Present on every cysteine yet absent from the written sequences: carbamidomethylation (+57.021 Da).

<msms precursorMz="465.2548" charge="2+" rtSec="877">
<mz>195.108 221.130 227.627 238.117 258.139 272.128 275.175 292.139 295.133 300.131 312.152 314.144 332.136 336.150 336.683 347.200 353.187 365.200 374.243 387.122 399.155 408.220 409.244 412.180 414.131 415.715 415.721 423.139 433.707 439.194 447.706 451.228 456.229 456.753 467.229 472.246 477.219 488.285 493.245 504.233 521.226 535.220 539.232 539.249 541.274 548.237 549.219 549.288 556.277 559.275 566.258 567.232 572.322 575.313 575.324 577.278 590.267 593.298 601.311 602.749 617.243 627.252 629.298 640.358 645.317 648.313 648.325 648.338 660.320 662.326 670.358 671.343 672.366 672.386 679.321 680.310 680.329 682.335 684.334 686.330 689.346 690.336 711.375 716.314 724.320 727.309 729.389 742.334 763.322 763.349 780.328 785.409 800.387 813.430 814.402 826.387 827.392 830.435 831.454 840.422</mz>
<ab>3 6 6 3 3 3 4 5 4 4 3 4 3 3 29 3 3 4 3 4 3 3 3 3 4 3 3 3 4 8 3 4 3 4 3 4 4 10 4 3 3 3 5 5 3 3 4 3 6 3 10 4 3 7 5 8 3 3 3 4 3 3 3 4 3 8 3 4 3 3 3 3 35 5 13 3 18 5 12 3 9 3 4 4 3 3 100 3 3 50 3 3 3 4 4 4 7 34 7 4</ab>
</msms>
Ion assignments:
| m/z | ion |
|---|---|
| 275.175 | y(2) |
| 374.243 | y(3) |
| 488.285 | y(4) |
| 575.313 | y(5) |
| 672.366 | y(6) |
| 336.683 | y(6)^2 |
| 729.389 | y(7) |
| 365.200 | y(7)^2 |
| 830.435 | y(8) |
| 415.721 | y(8)^2 |
| 556.277 | b(6) |
| 711.375 | y(7)-H2O |
| 539.249 | b(6)-NH3 |
Match: VTGPSNVQK, probability 0.99
PTMs: none | Mass error: -3.0 ppm | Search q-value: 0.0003 | Protein match: 50S ribosomal protein L18e (NEF87_004043, A0ABY6HW51) | Residues: 5-13 | Species: Candidatus Lokiarchaeum | Order taken from the database: Q8-K9

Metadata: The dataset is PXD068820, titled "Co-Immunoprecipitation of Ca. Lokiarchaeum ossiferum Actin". The material is from Candidatus Lokiarchaeum ossiferum. Conditions of this sample: material: formaldehyde-crosslinked cell lysate; treatment: anti-Lokiactin antibody pull-down; extract: immunoprecipitation, on-bead digest. The protease used was trypsin. Instrument = timsTOF HT.